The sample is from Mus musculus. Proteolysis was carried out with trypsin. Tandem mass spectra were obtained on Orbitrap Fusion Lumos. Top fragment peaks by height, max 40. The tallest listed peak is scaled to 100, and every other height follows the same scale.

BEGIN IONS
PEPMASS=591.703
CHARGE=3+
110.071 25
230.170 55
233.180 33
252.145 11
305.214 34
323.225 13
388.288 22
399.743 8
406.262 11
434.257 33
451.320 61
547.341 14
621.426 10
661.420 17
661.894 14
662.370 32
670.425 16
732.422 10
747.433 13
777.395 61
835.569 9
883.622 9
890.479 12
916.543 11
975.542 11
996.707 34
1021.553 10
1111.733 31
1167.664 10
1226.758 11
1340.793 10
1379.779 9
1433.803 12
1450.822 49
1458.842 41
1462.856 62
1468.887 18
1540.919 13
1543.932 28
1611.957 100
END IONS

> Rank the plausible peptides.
{"(tmtpro)-ELDDLK(tmtpro)K(tmtpro)": 0.85, "(tmtpro)-EIDDLK(tmtpro)K(tmtpro)": 0.15}
I/L variants: identical fragment masses.

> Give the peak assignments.
mz,ion
305.214,intact tag
406.262,a1
434.257,b1
451.320,y1
547.341,b2
661.420,y6-H2O^2
661.894,b6^2
662.370,b3
670.425,y6^2
777.395,b4
883.622,y2
890.479,b5
996.707,y3
1111.733,y4
1226.758,y5

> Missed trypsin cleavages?
No cut occurred after K6, so the count is 1.

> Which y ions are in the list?
y1, y2, y3, y4, y5 and y6.